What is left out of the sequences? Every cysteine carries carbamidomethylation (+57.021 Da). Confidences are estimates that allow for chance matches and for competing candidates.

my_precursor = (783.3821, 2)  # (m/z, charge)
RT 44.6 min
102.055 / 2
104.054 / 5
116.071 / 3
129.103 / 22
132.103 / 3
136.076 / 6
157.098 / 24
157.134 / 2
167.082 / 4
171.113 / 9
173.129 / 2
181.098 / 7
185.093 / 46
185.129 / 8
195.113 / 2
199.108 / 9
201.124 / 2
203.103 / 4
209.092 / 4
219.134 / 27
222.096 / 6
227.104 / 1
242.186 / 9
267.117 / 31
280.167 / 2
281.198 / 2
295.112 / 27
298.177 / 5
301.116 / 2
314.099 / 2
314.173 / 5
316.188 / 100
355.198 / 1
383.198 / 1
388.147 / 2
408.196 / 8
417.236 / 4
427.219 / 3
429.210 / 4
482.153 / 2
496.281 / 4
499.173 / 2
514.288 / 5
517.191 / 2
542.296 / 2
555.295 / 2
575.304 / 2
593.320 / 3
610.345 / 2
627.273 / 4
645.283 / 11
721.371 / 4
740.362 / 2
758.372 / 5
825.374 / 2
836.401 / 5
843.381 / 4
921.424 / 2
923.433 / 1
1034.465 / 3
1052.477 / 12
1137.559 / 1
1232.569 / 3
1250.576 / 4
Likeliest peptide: MYLKGQDSEPTPSL
Probability: 0.99
Close rivals: nothing close
PTMs: none; Theoretical neutral mass: 1564.7443 Da; Error: +3.4 ppm; Backbone bonds with an ion: 11 of 13; Precursor neutral mass: 1564.750 Da
Ion assignments:
102.055 / 2 "Imm-E"
104.054 / 5 "Imm-M"
116.071 / 3 "n/a"
129.103 / 22 "n/a"
132.103 / 3 "y1"
136.076 / 6 "Imm-Y"
157.098 / 24 "int. PS-28"
157.134 / 2 "n/a"
167.082 / 4 "int. PS-18"
171.113 / 9 "int. PT-28"
173.129 / 2 "n/a"
181.098 / 7 "int. PT-18"
185.093 / 46 "int. PS"
185.129 / 8 "n/a"
195.113 / 2 "n/a"
199.108 / 9 "int. PT"
201.124 / 2 "y2-18"
203.103 / 4 "n/a"
209.092 / 4 "int. EP-18"
219.134 / 27 "y2"
222.096 / 6 "n/a"
227.104 / 1 "int. EP"
242.186 / 9 "int. LK"
267.117 / 31 "a2"
280.167 / 2 "n/a"
281.198 / 2 "n/a"
295.112 / 27 "b2"
298.177 / 5 "y3-18"
301.116 / 2 "int. GQD"
314.099 / 2 "n/a"
314.173 / 5 "n/a"
316.188 / 100 "y3"
355.198 / 1 "n/a"
383.198 / 1 "n/a"
388.147 / 2 "int. GQDS"
408.196 / 8 "b3"
417.236 / 4 "y4"
427.219 / 3 "n/a"
429.210 / 4 "int. KGQD"
482.153 / 2 "n/a"
496.281 / 4 "y5-18"
499.173 / 2 "n/a"
514.288 / 5 "y5"
517.191 / 2 "n/a"
542.296 / 2 "n/a"
555.295 / 2 "n/a"
575.304 / 2 "b5-18"
593.320 / 3 "b5"
610.345 / 2 "n/a"
627.273 / 4 "n/a"
645.283 / 11 "n/a"
721.371 / 4 "b6"
740.362 / 2 "n/a"
758.372 / 5 "n/a"
825.374 / 2 "n/a"
836.401 / 5 "b7"
843.381 / 4 "n/a"
921.424 / 2 "n/a"
923.433 / 1 "b8"
1034.465 / 3 "b9-18"
1052.477 / 12 "b9"
1137.559 / 1 "n/a"
1232.569 / 3 "b11-18"
1250.576 / 4 "b11"

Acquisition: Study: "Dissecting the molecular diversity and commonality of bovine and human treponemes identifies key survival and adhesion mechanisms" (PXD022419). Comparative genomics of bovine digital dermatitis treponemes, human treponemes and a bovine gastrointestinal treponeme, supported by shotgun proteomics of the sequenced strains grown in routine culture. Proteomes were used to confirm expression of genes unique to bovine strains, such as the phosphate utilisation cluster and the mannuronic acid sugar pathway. The sample: material: cell pellet. Proteins were proteolysed with trypsin. Measurements were performed with Q Exactive as the instrument.